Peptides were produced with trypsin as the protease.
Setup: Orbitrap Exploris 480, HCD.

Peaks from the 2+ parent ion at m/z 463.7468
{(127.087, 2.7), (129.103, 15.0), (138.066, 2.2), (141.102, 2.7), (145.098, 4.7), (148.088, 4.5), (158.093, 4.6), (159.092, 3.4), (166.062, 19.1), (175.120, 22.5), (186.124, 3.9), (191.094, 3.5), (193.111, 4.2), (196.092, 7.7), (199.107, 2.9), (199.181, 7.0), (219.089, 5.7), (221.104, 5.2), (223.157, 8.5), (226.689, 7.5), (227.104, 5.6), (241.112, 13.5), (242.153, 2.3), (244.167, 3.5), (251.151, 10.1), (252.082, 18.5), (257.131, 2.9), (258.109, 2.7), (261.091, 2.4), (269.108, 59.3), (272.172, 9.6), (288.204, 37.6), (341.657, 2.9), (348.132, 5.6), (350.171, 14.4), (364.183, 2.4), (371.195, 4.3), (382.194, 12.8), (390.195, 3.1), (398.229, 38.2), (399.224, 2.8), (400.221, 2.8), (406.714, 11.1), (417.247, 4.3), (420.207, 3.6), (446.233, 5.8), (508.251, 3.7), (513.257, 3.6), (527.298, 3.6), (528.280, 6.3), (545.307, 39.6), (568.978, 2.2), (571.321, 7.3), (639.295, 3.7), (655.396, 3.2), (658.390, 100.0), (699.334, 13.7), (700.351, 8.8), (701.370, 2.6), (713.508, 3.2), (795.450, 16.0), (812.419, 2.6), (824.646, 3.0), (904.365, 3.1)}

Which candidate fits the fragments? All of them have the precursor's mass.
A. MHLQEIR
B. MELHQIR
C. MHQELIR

Candidate A.

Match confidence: 99%
Fragment assignments: y1-NH3 158.093 | y1 175.120 | int(HL-CO) 223.157 | a2 241.112 | int(LQ) 242.153 | int(HL) 251.151 | int(QE) 258.109 | b2 269.108 | y2 288.204 | b3-H2O 364.183 | int(LQE) 371.195 | b3 382.194 | y6(2+) 398.229 | y3-NH3 400.221 | y3 417.247 | int(HLQE) 508.251 | y4-H2O 527.298 | y4-NH3 528.280 | y4 545.307 | b5 639.295 | y5 658.390 | y6 795.450